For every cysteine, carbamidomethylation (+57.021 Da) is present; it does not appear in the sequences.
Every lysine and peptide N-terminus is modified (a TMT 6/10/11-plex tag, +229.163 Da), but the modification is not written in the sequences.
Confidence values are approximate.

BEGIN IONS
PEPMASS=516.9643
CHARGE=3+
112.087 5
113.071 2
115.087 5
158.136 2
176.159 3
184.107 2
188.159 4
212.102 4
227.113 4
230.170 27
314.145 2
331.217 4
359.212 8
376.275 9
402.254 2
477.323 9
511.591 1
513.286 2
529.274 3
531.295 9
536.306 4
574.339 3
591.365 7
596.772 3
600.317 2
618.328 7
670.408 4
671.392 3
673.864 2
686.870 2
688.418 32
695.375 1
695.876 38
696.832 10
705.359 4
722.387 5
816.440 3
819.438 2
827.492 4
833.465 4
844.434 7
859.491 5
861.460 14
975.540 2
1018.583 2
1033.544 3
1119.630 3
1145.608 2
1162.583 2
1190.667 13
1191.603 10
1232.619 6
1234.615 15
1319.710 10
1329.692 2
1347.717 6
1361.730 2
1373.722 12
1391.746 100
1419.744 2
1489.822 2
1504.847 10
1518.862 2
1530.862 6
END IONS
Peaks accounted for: 376.275 (y1 +K), 477.323 (y2 +T), 591.365 (y3 +N), 688.418 (y4 +P), 1018.583 (y7 +SSR), 1119.630 (y8 +T), 1190.667 (y9 +A), 359.212 (b1 +E), 531.295 (b3 +AT), 618.328 (b4 +S), 705.359 (b5 +S), 861.460 (b6 +R), 574.339 (y3-NH3), 670.408 (y4-H2O), 671.392 (y4-NH3), 827.492 (y5-NH3), 513.286 (b3-H2O), 600.317 (b4-H2O), 844.434 (b6-NH3), 331.217 (a1), 402.254 (a2), 833.465 (a6), 112.087 (Imm-R-NH3), 230.170 (tag ion)
Peptide call: EATSSRPNTK
Assignment confidence: 0.99
Calculated monoisotopic mass: 1547.8673 Da; Bond coverage: 9 of 9; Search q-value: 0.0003; Order taken from the database: none

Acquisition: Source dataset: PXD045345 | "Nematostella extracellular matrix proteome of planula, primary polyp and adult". The sample was prepared from Nematostella vectensis. Sample details: material: decellularized mesoglea (extracellular matrix). Protease used: trypsin. Acquired on Q Exactive.